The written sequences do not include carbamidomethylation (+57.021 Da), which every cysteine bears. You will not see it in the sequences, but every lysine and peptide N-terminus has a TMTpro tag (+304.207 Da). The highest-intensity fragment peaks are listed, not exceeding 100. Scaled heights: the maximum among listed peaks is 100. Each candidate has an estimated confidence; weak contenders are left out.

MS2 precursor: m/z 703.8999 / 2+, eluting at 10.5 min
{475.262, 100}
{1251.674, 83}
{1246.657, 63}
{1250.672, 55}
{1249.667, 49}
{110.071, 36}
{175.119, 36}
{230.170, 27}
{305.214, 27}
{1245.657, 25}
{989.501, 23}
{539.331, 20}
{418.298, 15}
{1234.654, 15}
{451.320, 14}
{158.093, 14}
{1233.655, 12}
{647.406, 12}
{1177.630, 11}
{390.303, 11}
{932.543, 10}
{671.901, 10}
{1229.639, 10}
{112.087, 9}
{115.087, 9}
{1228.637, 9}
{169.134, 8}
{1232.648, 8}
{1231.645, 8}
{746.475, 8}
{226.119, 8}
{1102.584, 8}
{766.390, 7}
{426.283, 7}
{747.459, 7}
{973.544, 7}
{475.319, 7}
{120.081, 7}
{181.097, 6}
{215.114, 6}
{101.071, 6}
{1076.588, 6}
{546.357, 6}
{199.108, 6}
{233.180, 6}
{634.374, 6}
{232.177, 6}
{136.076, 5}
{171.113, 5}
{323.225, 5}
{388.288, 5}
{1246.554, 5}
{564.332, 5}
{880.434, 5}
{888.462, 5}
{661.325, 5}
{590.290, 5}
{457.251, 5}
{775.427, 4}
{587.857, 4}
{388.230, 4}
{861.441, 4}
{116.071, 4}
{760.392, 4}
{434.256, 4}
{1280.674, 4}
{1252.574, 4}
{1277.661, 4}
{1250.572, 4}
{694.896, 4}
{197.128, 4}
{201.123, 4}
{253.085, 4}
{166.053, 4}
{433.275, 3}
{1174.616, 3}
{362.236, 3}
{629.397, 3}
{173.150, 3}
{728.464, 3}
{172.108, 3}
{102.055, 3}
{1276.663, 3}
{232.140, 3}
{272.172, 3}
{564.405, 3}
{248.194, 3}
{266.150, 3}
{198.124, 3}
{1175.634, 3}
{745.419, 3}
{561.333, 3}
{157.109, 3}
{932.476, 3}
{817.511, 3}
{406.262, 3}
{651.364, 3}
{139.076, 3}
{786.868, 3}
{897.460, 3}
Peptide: LGATVADSGVGR, very high
Modified residues: only the fixed ones | Calculated monoisotopic mass: 1405.7850 Da | Bond coverage: 11 of 11 | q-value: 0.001 | Organism: Mus musculus | Observed mass: 1405.785 Da | Order not fixed by the main ion series: none
Fragment annotation: {"112.087": "imm(R-NH3)", "157.109": "y1-H2O", "158.093": "y1-NH3", "175.119": "y1", "215.114": "y2-NH3", "232.140": "y2", "305.214": "cleaved tag", "388.230": "y4", "390.303": "a1", "418.298": "b1", "457.251": "y5-H2O", "475.262": "y5", "475.319": "b2", "546.357": "b3", "590.290": "y6", "629.397": "b4-H2O", "647.406": "b4", "661.325": "y7", "694.896": "precursor-H2O(2+)", "728.464": "b5-H2O", "746.475": "b5", "760.392": "y8", "817.511": "b6", "861.441": "y9", "932.476": "y10", "932.543": "b7", "989.501": "y11", "1076.588": "b9"}

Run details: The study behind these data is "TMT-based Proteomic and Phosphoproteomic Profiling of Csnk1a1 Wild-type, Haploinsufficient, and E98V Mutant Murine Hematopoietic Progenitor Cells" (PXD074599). Species sampled: Mus musculus. Experimental condition: material: hematopoietic progenitor cells; extract: total proteome; mixed genotypes: Csnk1a1 wild type, heterozygous floxed, haploinsufficient, E98V mutant; fraction: 28. The protease here was trypsin. The instrument in this experiment was Orbitrap Exploris 480; ions were fragmented by HCD.